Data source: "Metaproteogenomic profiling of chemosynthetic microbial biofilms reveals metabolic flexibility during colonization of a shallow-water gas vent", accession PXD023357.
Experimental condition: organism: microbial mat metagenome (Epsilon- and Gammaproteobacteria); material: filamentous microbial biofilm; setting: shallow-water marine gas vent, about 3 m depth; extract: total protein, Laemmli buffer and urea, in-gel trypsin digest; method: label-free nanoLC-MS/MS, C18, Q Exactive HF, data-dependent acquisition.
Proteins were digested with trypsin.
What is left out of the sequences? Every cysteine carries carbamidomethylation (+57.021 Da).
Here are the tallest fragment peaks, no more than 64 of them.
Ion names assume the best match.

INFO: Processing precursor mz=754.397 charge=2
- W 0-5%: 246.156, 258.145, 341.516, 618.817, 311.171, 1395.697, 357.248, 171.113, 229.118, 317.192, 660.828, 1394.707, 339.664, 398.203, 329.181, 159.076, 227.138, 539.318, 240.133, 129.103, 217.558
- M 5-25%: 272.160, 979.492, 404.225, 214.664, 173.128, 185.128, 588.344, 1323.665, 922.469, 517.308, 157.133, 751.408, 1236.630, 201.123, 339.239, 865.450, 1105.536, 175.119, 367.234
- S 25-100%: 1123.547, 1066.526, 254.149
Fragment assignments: 1123.55 [y12], 1066.53 [y11], 254.15 [b3-H2O], 272.16 [b3], 979.49 [y10], 404.23 [y4], 173.13 [int(SI-CO)], 185.13 [b2], 588.34 [y6], 1323.67 [y14], 922.47 [y9], 517.31 [y5], 157.13 [a2], 751.41 [y7], 1236.63 [y13], 201.12 [int(SI)], 865.45 [y8], 1105.54 [y12-H2O], 175.12 [y1], 367.23 [b4-H2O], 246.16 [y2], 258.15 [int(SIG)], 618.82 [y13++], 171.11 [int(IG)], 317.19 [y3], 1394.71 [y15], 329.18 [int(ASIG)], 159.08 [int(AS)], 240.13 [int(SIG-H2O)]
Likeliest peptide: IASIGSGGNYAISAAR [very strong, 99%]
Calculated monoisotopic mass: 1506.7791 Da | Intensity explained: 89% | Bond coverage: 15 of 15 | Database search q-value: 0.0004 | Precursor neutral mass: 1506.779 Da | Residues whose order the peaks leave open: none